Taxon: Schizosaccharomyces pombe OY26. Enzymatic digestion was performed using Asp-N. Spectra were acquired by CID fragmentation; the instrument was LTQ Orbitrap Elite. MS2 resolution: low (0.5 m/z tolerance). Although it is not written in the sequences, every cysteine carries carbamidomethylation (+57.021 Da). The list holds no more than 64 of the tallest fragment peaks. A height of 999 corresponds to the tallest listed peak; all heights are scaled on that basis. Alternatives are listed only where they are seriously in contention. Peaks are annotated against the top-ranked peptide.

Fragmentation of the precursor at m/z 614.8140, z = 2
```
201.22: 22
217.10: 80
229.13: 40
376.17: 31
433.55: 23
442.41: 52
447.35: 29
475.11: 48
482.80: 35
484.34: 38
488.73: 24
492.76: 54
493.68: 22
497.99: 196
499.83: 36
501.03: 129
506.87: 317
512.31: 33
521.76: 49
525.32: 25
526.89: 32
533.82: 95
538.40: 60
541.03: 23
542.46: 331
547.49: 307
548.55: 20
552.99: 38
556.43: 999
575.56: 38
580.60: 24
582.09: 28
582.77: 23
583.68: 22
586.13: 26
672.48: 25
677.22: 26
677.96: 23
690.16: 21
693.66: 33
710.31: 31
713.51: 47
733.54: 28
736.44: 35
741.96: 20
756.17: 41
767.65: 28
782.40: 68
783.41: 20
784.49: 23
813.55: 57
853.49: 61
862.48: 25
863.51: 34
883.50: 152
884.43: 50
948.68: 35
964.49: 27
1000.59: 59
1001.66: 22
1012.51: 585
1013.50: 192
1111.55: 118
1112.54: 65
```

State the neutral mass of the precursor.
A neutral mass of 1227.613 Da follows from (m/z − 1.00728) × 2.

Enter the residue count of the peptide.
10 amino acid residues.

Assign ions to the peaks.
a2 201.22
y2 217.10
b2 229.13
b3 376.17
y4 447.35
b8-H2O^2 497.99
y8^2 501.03
b8^2 506.87
b9-H2O^2 547.49
b9^2 556.43
b6 782.40
b6 isotope 783.41
y7 853.49
b7 883.50
b7 isotope 884.43
y8 1000.59
y8 isotope 1001.66
b8 1012.51
b8 isotope 1013.50
b9 1111.55
b9 isotope 1112.54

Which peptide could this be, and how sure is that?
DLFSRYTEVV
How sure: 99%

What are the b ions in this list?
b2, b3, b6, b7, b8 and b9.

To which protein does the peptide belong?
1,3-beta-glucanosyltransferase gas1 (gas1, Q9P378), residues 131 to 140.